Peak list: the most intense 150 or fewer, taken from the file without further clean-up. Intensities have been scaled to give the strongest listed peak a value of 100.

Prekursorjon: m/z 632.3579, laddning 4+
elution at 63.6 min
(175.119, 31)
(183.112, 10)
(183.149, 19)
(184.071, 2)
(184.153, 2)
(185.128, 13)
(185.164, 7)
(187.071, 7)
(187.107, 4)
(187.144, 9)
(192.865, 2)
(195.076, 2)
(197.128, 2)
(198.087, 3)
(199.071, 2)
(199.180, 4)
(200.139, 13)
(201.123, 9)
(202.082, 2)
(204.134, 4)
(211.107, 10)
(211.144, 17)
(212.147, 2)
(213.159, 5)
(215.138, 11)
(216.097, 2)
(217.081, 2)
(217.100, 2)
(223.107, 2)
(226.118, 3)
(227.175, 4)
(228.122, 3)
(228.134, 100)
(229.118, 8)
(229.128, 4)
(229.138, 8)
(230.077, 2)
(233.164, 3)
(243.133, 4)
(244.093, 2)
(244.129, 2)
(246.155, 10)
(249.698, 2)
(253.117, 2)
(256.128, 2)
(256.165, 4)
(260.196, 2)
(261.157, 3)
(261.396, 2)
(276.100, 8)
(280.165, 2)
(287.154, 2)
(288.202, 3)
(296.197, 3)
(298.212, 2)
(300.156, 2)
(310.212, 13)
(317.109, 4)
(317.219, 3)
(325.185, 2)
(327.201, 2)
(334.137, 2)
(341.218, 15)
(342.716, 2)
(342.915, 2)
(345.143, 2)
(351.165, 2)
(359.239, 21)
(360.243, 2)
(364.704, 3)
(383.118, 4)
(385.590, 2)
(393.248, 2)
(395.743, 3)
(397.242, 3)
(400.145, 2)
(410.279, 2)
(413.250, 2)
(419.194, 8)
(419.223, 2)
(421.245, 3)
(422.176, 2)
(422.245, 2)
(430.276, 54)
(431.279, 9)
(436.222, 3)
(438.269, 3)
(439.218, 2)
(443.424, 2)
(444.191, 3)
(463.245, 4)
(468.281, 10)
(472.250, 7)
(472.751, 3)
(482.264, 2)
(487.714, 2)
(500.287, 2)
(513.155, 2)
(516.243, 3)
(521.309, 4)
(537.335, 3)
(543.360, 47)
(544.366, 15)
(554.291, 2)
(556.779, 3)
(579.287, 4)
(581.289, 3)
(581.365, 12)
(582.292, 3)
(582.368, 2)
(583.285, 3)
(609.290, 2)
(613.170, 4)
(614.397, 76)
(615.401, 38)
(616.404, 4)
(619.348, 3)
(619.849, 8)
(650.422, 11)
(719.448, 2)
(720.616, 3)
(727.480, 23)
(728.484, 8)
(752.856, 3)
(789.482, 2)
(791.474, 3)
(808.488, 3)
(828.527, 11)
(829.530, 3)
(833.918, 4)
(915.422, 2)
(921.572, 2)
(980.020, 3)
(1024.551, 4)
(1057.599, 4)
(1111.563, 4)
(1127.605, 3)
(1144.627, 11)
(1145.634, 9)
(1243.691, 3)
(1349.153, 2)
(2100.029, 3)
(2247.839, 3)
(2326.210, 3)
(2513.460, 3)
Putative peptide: LNIPIVSAIM(ox)QSVSNDTLAIALAR
Confidence in the match: 0.90
Runners-up: none found
Molecular formula: C110H192N30O35S; Explained intensity: 75%; Bonds covered: 17 of 23; Order not shown by the fragments: L1-N2, I5-V6, S7-A8, M10-S12, N15-D16
Peak assignments: y1 (175.119) | internal IP-CO (183.149) | internal SN-H2O (184.071) | internal IP-CO 13C (184.153) | internal AI (185.128) | internal IV-CO (185.164) | internal VS (187.107) | internal TL-CO (187.144) | internal TL-H2O (197.128) | internal QS-H2O (198.087) | internal DT-H2O (199.071) | a2 (200.139) | internal SN (202.082) | b2-NH3 (211.107) | internal IP (211.144) | internal IP 13C (212.147) | internal IV (213.159) | internal TL (215.138) | internal QS (216.097) | internal DT (217.081) | b2 (228.134) | y2-NH3 (229.128) | b2 13C (229.138) | internal ND (230.077) | y2 (246.155) | internal AIA (256.165) | internal M(ox)Q (276.100) | internal LAI (298.212) | internal PIV (310.212) | internal SND (317.109) | internal NIP (325.185) | b3 (341.218) | y3 (359.239) | y3 13C (360.243) | internal PIVS (397.242) | y4-NH3 (413.250) | internal SAIM(ox) (419.194) | b4-NH3 (421.245) | y4 (430.276) | y4 13C (431.279) | b4 (438.269) | internal PIVSA (468.281) | y5 (543.360) | y5 13C (544.366) | internal PIVSAI (581.365) | internal PIVSAI 13C (582.368) | y6 (614.397) | y6 13C (615.401) | y6 13C2 (616.404) | b6 (650.422) | b7-H2O (719.448) | y7 (727.480) | y7 13C (728.484) | b8 (808.488) | y8 (828.527) | y8 13C (829.530) | b9 (921.572) | y19-NH3^2 (980.020) | y10 (1057.599) | y11-NH3 (1127.605) | y11 (1144.627) | y11 13C (1145.634) | y12 (1243.691)

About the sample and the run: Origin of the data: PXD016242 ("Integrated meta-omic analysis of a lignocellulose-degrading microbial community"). Experimental condition: organism: SEM1b microbial consortium (Ruminiclostridium thermocellum, Coprothermobacter proteolyticus, Methanothermobacter thermautotrophicus and others); material: cells from culture; medium: spruce cellulose medium; time: 18 h. enzyme=trypsin. For these measurements the instrument was Q Exactive and fragmentation was done by HCD.